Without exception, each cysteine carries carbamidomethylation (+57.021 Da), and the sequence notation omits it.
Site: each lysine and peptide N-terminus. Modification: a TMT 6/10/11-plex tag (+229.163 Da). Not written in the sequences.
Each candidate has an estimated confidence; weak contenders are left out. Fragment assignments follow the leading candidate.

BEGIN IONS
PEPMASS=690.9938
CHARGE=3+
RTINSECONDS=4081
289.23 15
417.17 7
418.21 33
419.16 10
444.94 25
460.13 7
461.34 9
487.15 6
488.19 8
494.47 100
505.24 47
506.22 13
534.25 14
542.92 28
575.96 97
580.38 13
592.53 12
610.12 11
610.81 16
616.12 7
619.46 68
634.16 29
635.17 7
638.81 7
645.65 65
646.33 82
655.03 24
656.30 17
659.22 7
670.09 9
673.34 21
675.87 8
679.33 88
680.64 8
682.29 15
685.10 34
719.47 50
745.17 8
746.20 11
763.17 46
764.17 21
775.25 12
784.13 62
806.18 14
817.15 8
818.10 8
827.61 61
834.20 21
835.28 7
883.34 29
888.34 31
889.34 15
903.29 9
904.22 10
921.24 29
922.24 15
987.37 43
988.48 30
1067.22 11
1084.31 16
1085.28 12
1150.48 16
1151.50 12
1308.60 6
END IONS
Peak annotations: 575.96 -> b8++ | 619.46 -> b9++ | 645.65 -> b10-H2O++ | 784.13 -> b12++ | 827.61 -> b13++ | 719.47 -> b11++ | 505.24 -> y4 | 763.17 -> y6 | 987.37 -> b7 | 685.10 -> precursor-H2O+++ | 418.21 -> y3 | 888.34 -> b6 | 988.48 -> b7 M+1 | 634.16 -> y5 | 921.24 -> y8 | 542.92 -> y9++ | 655.03 -> b10++ | 764.17 -> y6 M+1 | 834.20 -> y7 | 1150.48 -> b8 | 1084.31 -> y9 | 889.34 -> b6 M+1 | 922.24 -> y8 M+1 | 806.18 -> y14++ | 506.22 -> y4 M+1 | 592.53 -> y10++ | 775.25 -> b5 | 1085.28 -> y9 M+1 | 1151.50 -> b8 M+1 | 746.20 -> y6-NH3 | 419.16 -> y3 M+1 | 904.22 -> y8-NH3 | 461.34 -> y8++ | 903.29 -> y8-H2O | 745.17 -> y6-H2O | 488.19 -> y4-NH3 | 817.15 -> y7-NH3 | 635.17 -> y5 M+1 | 616.12 -> y5-H2O | 835.28 -> y7 M+1 | 460.13 -> b2 | 487.15 -> y4-H2O | 1308.60 -> b10
Interpretation: TEEGEIVYSAEESENR
P(correct): 0.99
Modified residues: only the fixed ones | Calculated mass: 2069.9592 Da | Intensity explained: 68% | Backbone bonds with an ion: 10 of 15 | Protein: Heterogeneous nuclear ribonucleoprotein L-like (Hnrnpll, Q921F4) | Location: 29-44 | Species: Mus musculus | Observed mass: 2069.960 Da | Residues whose order the peaks leave open: T1-E2, E3-E5, E14-R16

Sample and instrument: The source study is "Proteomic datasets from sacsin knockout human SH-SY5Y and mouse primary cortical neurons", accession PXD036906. The biological material was derived from Mus musculus. Digestion enzyme: trypsin. Fragmentation | CID. The fragment scans are low resolution (about ±0.5 m/z).